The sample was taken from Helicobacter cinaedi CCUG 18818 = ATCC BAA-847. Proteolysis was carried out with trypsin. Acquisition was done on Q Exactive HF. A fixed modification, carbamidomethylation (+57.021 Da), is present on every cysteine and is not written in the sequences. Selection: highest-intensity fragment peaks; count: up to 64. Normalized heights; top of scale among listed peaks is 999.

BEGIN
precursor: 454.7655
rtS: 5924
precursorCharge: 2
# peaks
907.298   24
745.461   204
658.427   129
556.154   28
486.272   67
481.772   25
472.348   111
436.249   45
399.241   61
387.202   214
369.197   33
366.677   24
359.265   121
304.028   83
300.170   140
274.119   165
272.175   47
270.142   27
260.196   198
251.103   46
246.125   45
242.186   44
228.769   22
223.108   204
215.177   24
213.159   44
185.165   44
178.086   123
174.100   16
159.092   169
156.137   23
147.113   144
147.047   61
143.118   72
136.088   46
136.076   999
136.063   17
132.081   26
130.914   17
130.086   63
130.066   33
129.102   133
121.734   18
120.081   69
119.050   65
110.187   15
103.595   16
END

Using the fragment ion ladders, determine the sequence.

Given a precursor m/z of 454.7655 and a charge of 2+, the neutral mass equals 907.516 Da.

y series, read from the C-terminus, beginning at water plus a proton (19.018):
y1 147.113: +128.095 = K
y2 260.196: +113.083 = L/I
y3 359.265: +99.069 = V
y4 472.348: +113.083 = L/I
y5 658.427: +186.079 = W
y6 745.461: +87.034 = S
Whole peptide (MH+) minus the last y ion: 163.06 = Y

Peptide match YSWLVLK; calc. mass 907.517 Da. The masses do not tell L from I, so that choice is not read from the ladders.

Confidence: confident
Fragment matches: 136.076 (imm Y); 387.202 (int. SWL); 745.461 (y6); 223.108 (a2); 260.196 (y2); 159.092 (imm W); 274.119 (int. SW); 147.113 (y1); 300.170 (int. WL); 129.102 (y1-H2O); 658.427 (y5); 359.265 (y3); 472.348 (y4); 486.272 (int. SWLV); 130.086 (y1-NH3); 399.241 (int. WLV); 272.175 (int. WL-CO); 251.103 (b2); 246.125 (int. SW-CO); 213.159 (int. LV); 185.165 (int. LV-CO); 242.186 (y2-H2O)